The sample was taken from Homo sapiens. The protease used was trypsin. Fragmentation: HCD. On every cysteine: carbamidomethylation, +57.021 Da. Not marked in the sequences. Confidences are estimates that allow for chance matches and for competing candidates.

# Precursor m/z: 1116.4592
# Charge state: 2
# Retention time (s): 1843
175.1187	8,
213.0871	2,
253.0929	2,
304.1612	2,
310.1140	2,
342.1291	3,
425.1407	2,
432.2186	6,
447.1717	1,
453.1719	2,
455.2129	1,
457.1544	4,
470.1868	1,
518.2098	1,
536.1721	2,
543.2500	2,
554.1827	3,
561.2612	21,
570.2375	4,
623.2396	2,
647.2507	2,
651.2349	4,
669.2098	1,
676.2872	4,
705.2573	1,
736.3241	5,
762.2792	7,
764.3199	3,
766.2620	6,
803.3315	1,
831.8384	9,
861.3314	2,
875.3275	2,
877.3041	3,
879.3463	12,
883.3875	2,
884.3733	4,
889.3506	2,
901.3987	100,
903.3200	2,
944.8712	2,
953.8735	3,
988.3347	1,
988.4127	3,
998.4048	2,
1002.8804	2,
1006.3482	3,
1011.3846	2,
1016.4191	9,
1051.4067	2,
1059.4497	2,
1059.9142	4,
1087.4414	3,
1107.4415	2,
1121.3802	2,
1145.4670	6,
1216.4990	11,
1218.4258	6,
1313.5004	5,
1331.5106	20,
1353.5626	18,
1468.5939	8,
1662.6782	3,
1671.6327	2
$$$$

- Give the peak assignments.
  175.1187 y1, 304.1612 y2, 432.2186 y3, 561.2612 y4, 676.2872 y5, 901.3987 y7, 1145.4670 y9, 1353.5626 y11, 1468.5939 y12, 803.3315 y13 2+, 1662.6782 y14, 831.8384 y14 2+, 889.3506 y15 2+, 953.8735 y16 2+, 1011.3846 y17 2+, 1059.9142 y18 2+, 455.2129 b4, 570.2375 b5, 764.3199 b7, 879.3463 b8, 1087.4414 b10, 1331.5106 b12, 543.2500 y4-H2O, 883.3875 y7-H2O, 884.3733 y7-NH3, 944.8712 y16-H2O 2+, 1002.8804 y17-NH3 2+, 1051.4067 y18-NH3 2+, 861.3314 b8-H2O, 1313.5004 b12-H2O, 736.3241 a7, 1059.4497 a10, 1107.4415 parent-H2O 2+, 213.0871 int. PD, 253.0929 int. HD, 310.1140 int. N[Deamidated]GH, 342.1291 int. PDE, 425.1407 int. N[Deamidated]GHD, 447.1717 int. GHDH, 453.1719 int. DHAE, 457.1544 int. PDEN[Deamidated], 470.1868 int. EDPQ, 651.2349 int. PDEN[Deamidated]GH

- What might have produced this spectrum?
  IPDEN[Deamidated]GHDHAEDPQDEQER 0.99